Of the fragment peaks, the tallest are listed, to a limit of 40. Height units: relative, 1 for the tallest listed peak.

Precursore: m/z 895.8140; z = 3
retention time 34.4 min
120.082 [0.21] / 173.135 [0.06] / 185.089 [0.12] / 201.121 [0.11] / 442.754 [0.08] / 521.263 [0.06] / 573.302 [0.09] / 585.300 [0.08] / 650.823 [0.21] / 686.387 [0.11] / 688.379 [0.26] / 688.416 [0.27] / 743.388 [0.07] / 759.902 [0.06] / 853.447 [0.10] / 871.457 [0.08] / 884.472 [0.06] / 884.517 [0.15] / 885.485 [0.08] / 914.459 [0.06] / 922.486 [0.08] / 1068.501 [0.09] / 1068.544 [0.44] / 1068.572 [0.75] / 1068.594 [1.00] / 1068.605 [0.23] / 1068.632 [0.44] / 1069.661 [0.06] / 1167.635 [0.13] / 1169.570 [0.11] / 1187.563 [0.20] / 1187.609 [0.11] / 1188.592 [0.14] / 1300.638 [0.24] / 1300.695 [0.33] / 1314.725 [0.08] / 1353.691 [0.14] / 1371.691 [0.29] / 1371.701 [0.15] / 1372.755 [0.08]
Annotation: [(1068.594, "y(10)"), (1300.695, "b(14)"), (688.379, "y(6)"), (120.082, "imm(F)"), (884.517, "y(8)"), (1371.701, "b(15)"), (1353.691, "b(15)-H2O"), (185.089, "int PS"), (1169.570, "b(13)-H2O"), (201.121, "b(2)"), (1187.609, "b(13)"), (853.447, "b(10)-H2O"), (1314.725, "y(12)"), (442.754, "y(8)++"), (871.457, "b(10)"), (743.388, "b(8)")]
Proposed peptide: TVGSLDLGGASTQIAFVPSPVPTTLEK (prob. 90%)
Matched intensity: 42% | Backbone bonds with an ion: 9 of 26 | Measured neutral mass: 2684.420 Da | Order taken from the database: T1-V2, G3-G8, G9-A10, S11-Q13, F16-V17, P18-S19, P20-V21, P22-K27

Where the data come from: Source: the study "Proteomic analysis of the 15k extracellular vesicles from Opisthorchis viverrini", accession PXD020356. Derived from Opisthorchis viverrini. Sample details: material: extracellular vesicles pelleting at 15,000 g (microvesicles); extract: EV cargo (luminal) proteins. Digested with trypsin. Spectrometer: TripleTOF 6600.